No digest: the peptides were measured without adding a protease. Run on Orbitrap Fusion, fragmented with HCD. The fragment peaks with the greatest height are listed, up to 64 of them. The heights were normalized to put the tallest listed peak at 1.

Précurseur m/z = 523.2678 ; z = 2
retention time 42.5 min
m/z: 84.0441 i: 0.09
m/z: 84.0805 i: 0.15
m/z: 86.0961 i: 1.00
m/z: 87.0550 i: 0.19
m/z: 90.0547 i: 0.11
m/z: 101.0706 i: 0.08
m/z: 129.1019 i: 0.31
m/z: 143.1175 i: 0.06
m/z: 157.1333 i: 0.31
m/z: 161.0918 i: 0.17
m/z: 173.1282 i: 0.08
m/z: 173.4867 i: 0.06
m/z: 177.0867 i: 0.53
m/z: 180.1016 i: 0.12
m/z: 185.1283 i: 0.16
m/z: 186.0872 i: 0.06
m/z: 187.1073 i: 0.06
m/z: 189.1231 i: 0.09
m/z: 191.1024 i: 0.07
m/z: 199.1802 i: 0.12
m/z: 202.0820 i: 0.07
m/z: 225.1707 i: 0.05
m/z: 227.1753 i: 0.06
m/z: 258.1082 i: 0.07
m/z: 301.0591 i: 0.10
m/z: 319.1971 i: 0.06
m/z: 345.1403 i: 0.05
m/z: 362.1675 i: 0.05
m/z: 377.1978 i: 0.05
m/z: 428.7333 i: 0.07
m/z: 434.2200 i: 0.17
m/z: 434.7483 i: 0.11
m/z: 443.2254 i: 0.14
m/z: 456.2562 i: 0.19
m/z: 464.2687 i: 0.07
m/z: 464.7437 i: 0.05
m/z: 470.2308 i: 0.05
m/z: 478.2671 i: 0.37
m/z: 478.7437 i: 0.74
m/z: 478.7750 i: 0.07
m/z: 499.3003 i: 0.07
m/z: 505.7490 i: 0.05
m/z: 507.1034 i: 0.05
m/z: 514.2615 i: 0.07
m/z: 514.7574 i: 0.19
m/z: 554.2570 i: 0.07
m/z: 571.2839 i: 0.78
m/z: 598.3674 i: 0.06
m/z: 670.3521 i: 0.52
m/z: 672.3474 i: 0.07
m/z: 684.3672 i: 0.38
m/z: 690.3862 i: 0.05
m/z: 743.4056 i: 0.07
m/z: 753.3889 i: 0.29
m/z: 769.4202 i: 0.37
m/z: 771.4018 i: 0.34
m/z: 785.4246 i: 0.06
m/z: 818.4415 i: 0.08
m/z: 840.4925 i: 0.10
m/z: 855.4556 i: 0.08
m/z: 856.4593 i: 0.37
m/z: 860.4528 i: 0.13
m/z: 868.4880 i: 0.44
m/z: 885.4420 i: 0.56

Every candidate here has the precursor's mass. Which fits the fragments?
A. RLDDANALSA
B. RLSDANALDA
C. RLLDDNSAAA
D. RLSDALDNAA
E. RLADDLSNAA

RLADDLSNAA, listed as E. Matches among the b and y ions: 4 for A, 2 for B, 5 for C, 6 for D and 10 for E.

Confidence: 99%
Matched peaks: imm(L/I) = 86.0961, b5 = 571.2839, b9 2+ = 478.7437, b8 = 885.4420, b6 = 684.3672, b7 = 771.4018, internal LA-CO = 157.1333, b7-H2O = 753.3889, parent-NH3 2+ = 514.7574, imm(N) = 87.0550, b4 = 456.2562, b8-H2O 2+ = 434.2200, y2 = 161.0918, internal LA = 185.1283, b8 2+ = 443.2254, y1 = 90.0547, y3-NH3 = 258.1082, internal SN = 202.0820, a7 = 743.4056, parent-H2O 2+ = 514.2615, b5-NH3 = 554.2570, internal NA = 186.0872, y4-NH3 = 345.1403, b9-NH3 2+ = 470.2308, y4 = 362.1675, b7-H2O 2+ = 377.1978